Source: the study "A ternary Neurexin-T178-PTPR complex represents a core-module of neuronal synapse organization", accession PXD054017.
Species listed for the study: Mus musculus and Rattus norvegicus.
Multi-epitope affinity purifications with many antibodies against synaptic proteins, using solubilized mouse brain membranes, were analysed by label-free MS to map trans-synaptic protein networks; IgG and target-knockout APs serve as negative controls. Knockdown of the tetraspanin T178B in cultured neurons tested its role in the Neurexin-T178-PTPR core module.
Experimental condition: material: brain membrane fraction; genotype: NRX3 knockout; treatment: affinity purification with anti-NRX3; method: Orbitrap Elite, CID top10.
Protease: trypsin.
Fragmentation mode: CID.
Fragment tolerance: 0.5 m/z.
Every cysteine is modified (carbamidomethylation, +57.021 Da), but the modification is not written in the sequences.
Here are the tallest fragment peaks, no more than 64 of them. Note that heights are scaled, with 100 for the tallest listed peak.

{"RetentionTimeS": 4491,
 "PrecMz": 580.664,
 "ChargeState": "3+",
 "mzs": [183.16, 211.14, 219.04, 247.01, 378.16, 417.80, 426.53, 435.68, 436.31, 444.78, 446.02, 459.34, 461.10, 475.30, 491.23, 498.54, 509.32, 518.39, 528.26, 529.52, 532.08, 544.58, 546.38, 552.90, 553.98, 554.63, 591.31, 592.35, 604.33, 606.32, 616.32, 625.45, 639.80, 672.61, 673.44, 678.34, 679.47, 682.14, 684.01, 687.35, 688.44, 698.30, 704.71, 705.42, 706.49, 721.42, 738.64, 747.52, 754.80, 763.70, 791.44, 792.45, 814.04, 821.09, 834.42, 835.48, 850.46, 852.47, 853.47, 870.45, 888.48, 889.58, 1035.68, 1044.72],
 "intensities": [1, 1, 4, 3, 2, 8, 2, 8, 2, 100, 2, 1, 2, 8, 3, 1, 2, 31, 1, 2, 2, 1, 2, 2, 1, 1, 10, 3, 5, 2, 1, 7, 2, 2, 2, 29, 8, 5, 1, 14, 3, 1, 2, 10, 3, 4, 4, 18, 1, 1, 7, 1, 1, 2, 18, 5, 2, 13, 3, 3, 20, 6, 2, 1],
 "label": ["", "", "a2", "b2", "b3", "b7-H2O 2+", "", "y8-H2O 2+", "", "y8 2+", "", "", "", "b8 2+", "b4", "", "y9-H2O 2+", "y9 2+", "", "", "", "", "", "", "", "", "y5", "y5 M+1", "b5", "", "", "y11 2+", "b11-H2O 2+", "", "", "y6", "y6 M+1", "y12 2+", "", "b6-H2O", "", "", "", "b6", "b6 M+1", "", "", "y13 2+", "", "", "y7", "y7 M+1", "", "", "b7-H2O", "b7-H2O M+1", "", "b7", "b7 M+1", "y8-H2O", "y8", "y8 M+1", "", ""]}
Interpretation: VFMLLTFPLSFPISK
Certainty: 99%
Modifications: none
Elemental formula: C87H134N16O19S
Matched intensity: 86%
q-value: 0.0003
Protein match: Metal transporter CNNM4 (Cnnm4, Q69ZF7)
Residues: 305-319
Residues whose order the peaks leave open: V1-F2, F11-K15